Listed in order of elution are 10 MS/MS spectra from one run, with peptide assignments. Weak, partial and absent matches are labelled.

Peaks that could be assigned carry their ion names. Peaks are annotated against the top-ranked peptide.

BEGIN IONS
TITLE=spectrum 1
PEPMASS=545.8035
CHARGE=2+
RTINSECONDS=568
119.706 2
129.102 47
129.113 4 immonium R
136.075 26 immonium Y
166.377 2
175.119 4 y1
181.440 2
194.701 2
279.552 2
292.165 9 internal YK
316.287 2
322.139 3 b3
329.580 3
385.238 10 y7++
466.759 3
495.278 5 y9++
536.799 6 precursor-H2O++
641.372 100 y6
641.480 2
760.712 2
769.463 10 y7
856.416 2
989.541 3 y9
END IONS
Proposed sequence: TGYKPNAIAR
How sure: very likely, 90%
Next best: n/a
Precursor error: -0.6 ppm; Share of listed intensity explained: 72%; Protein match: LacI family transcriptional regulator (CPZ25_001705, A0A4V1GLK2); Residues: 44-53; Taxon: Eubacterium maltosivorans

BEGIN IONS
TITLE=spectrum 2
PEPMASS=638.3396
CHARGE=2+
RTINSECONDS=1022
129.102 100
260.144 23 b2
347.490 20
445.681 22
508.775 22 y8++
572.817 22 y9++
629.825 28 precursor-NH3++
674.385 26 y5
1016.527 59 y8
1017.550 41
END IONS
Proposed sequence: MKNLDELKER
How sure: very likely, 90%
Next best: n/a
Precursor error: -0.5 ppm; Share of listed intensity explained: 49%; Protein match: YtxH domain-containing protein (CPZ25_000155, A0A4P9C3B5); Residues: 1-10; Taxon: Eubacterium maltosivorans

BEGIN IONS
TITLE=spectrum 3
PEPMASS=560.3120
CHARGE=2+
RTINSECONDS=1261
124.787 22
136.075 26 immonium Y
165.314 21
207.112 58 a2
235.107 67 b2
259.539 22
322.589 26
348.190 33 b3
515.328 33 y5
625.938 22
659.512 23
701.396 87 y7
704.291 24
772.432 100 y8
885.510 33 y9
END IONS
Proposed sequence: AYLAGEGIAVR
How sure: very likely, 90%
Next best: n/a
Precursor error: +0.9 ppm; Share of listed intensity explained: 73%; Protein match: Imidazole glycerol phosphate synthase subunit HisF (hisF, A0A4P9C999); Residues: 240-250; Taxon: Eubacterium maltosivorans

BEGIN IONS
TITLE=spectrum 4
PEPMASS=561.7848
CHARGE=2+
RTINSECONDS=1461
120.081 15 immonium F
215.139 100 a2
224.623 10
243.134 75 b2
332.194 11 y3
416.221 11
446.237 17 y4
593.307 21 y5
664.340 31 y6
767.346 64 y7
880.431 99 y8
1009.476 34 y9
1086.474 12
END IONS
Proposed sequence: IELCAFNGQK
How sure: near certain, 99%
Next best: n/a
Precursor error: +1.0 ppm; Share of listed intensity explained: 94%; Protein match: NimC/NimA family protein (CPZ25_004665, A0A2A5TGD0); Residues: 59-68; Taxon: Eubacterium maltosivorans

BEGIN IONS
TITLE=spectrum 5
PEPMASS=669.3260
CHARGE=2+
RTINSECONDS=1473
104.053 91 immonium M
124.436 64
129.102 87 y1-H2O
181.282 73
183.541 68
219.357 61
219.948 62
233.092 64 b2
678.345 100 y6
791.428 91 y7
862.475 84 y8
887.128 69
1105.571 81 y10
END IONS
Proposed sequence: MTNEALGMIETK
How sure: very likely, 90%
Next best: n/a
Precursor error: +0.6 ppm; Share of listed intensity explained: 60%; Protein match: Propanediol utilization microcompartment protein PduA (pduA, A0A4P9C8G1); Residues: 1-12; Taxon: Eubacterium maltosivorans

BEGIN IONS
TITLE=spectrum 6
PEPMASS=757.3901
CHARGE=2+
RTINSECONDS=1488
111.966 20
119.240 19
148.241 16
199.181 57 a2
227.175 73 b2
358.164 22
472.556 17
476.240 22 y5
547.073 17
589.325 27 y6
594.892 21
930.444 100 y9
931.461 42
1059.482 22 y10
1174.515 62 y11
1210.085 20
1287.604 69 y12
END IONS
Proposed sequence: ILLDEPEDLGGTNK
How sure: very likely, 90%
Next best: n/a
Precursor error: -1.0 ppm; Share of listed intensity explained: 69%; Protein match: OsmC family peroxiredoxin (CPZ25_005310, A0A4P9C5M1); Residues: 27-40; Taxon: Eubacterium maltosivorans

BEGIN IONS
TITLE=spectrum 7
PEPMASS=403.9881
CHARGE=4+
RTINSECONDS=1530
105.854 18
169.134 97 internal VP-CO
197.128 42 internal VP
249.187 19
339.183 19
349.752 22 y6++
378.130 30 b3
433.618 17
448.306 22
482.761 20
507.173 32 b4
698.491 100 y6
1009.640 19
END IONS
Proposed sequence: FDDEIVPVPVKVKK
How sure: toss-up, 60%
Next best: other [toss-up, 40%]

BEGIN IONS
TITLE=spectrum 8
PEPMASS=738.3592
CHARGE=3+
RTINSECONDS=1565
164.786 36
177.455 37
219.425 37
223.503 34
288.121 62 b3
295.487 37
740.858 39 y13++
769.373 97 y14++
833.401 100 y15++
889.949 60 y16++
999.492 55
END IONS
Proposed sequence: SEAFLQGYSAQCPMSRPGKR
How sure: very likely, 90%
Next best: n/a
Precursor error: +1.8 ppm; Share of listed intensity explained: 60%; Protein match: 3-oxoacyl-ACP reductase (CPZ25_012155, A0A4P9C8Y0); Residues: 204-223; Taxon: Eubacterium maltosivorans

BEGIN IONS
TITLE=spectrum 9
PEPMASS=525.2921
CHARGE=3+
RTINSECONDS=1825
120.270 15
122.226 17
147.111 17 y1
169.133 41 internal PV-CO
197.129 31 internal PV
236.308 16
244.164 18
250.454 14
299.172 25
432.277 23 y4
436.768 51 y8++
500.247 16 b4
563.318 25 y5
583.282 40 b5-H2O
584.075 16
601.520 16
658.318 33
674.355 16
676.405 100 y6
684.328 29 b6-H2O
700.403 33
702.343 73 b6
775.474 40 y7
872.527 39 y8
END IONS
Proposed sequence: DRDITTPVLMLTAK
How sure: near certain, 99%
Next best: n/a
Precursor error: -0.0 ppm; Share of listed intensity explained: 71%; Protein match: Stage 0 sporulation protein A homolog (CPZ25_001670, A0A4P9C3X5); Residues: 68-81; Taxon: Eubacterium maltosivorans

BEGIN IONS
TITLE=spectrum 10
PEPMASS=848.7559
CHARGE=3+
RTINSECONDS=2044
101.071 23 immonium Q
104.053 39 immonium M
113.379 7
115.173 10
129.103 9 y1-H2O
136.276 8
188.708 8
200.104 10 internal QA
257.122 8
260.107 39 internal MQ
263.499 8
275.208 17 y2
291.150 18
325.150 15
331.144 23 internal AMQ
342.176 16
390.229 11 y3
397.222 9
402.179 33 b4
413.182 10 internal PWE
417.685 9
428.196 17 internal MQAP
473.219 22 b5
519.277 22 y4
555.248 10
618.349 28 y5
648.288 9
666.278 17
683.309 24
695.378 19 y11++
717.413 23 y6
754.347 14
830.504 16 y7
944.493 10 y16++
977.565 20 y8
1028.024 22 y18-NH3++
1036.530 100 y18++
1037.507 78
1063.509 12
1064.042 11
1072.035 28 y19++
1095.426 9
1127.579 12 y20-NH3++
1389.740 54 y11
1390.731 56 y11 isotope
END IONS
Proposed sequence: AAMQAPSAGNQQPWEFIVVEDKK
How sure: near certain, 99%
Next best: n/a
Precursor error: -0.8 ppm; Share of listed intensity explained: 69%; Protein match: Nitroreductase family protein (CPZ25_002615, A0A4P9C4L3); Residues: 29-51; Taxon: Eubacterium maltosivorans

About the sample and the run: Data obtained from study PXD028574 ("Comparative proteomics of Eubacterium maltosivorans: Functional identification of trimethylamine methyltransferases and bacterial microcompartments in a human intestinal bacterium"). In terms of species, the sample is from Eubacterium maltosivorans. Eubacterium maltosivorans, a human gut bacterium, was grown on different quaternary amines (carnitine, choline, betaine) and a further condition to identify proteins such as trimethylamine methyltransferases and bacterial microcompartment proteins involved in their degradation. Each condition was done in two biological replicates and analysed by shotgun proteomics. Conditions of this sample: material: cells; medium: basal medium with 2.5 g/L peptone and 2.5 g/L yeast extract; treatment: carnitine; dose: 20 mM; time: late exponential phase. Peptides were produced with trypsin as the protease. Spectra from Orbitrap Exploris 480, fragmentation method HCD.